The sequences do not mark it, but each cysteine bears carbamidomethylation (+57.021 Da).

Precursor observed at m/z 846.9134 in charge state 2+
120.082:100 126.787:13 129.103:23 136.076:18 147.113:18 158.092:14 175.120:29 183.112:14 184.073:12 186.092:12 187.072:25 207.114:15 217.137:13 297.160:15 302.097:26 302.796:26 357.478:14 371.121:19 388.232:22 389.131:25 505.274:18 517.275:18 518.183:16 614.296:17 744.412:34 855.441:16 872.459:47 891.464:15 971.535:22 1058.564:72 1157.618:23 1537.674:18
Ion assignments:
| m/z | ion |
|---|---|
| 175.12 | y1 +R |
| 388.23 | y3 +NV |
| 517.28 | y4 +E |
| 744.41 | y6 +IN |
| 872.46 | y7 +Q |
| 971.54 | y8 +V |
| 1058.56 | y9 +S |
| 1157.62 | y10 +V |
| 158.09 | y1-NH3 |
| 614.30 | y5-NH3 |
| 855.44 | y7-NH3 |
| 518.18 | b5-H2O |
| 207.11 | a2 |
| 187.07 | GE internal |
| 389.13 | SDGE internal |
| 120.08 | immonium F |
Rank 1: FSDGEVSVQINENVR 99%
Mods: none
Chemical formula: C71H113N21O27
Bond coverage: 8 of 14
From protein: Ribose-phosphate pyrophosphokinase (prsA, B4EVR3)
Location: 35-49
Measured neutral mass: 1691.812 Da

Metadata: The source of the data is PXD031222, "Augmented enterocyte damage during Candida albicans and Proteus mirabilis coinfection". Species listed for the study: Candida albicans and Proteus mirabilis HI4320. Experimental condition: strain: HI4320; medium: KBM cell culture medium; treatment: none (unconditioned medium); time: 5 h. Digestion was done with trypsin. What were the spectra measured on? Q Exactive HF.